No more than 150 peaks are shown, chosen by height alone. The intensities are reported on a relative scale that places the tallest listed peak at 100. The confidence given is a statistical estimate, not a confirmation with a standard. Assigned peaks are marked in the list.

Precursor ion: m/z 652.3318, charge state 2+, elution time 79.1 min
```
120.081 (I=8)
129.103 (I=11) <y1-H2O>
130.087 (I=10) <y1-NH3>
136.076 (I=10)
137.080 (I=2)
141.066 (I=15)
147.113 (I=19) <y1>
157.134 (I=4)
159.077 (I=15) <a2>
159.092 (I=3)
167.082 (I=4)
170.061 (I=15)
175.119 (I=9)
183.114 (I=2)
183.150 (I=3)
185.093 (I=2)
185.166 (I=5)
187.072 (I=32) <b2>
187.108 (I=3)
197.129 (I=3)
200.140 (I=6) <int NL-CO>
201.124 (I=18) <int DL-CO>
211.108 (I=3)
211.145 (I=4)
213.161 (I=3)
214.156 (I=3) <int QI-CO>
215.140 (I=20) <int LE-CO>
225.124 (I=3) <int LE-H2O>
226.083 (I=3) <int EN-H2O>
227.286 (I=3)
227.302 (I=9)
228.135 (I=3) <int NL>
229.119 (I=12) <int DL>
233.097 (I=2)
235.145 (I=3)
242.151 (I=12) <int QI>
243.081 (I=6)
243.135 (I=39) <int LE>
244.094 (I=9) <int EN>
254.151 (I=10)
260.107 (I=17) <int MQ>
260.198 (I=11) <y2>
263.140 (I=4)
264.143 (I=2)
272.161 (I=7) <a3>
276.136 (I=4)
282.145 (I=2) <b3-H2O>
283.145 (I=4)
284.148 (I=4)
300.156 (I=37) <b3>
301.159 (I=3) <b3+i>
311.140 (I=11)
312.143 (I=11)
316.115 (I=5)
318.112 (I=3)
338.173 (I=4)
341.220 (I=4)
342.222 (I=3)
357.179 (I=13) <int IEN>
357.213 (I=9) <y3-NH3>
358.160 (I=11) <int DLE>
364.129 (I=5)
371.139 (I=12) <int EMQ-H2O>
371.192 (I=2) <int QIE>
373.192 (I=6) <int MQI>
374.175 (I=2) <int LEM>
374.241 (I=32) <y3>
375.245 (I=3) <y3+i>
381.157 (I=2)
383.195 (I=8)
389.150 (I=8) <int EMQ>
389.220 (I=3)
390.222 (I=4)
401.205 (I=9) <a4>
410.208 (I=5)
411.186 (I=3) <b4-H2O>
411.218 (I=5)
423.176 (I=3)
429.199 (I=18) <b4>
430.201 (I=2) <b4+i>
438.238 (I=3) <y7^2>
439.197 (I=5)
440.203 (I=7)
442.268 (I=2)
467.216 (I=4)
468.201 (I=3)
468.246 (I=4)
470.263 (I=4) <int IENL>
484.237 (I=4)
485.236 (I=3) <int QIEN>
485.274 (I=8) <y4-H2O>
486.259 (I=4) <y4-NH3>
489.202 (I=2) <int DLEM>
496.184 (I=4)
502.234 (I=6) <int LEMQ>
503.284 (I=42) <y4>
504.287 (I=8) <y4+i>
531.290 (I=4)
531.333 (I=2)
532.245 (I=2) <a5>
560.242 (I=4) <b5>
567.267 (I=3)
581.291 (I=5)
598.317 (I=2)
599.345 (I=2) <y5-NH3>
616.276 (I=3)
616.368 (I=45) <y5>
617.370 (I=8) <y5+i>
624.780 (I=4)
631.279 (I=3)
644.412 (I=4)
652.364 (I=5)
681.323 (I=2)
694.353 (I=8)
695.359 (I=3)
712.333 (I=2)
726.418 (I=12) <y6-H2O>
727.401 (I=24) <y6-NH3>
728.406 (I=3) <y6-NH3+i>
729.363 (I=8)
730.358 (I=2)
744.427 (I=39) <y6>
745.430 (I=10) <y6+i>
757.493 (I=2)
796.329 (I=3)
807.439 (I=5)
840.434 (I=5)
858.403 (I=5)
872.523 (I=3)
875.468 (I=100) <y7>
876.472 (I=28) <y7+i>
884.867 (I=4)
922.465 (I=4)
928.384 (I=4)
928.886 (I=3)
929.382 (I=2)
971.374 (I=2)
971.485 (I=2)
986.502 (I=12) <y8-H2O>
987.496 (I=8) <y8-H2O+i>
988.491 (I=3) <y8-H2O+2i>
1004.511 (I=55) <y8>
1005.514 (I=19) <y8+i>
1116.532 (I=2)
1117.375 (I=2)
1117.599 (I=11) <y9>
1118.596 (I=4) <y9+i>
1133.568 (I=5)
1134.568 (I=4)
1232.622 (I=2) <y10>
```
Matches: {"ADLEMQIENLK": 0.99}
Modifications: none; Precursor error: +0.1 ppm; Cleavages seen: 10 of 10; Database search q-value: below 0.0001; Protein: Keratin, type I cytoskeletal 17 (KRT17, Q04695); Position in protein: 202-212; Neutral mass: 1302.649 Da

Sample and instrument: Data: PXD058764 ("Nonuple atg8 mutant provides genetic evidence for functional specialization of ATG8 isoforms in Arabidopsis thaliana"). The biological source of the sample is Arabidopsis thaliana. Recorded for this sample: strain: Col-0; material: seedlings, 7-day-old; extract: streptavidin pull-down of biotinylated proteins, on-bead trypsin digest. The proteins underwent trypsin digestion. Mass spectrometer: Orbitrap Exploris 480. Fragmentation method: HCD.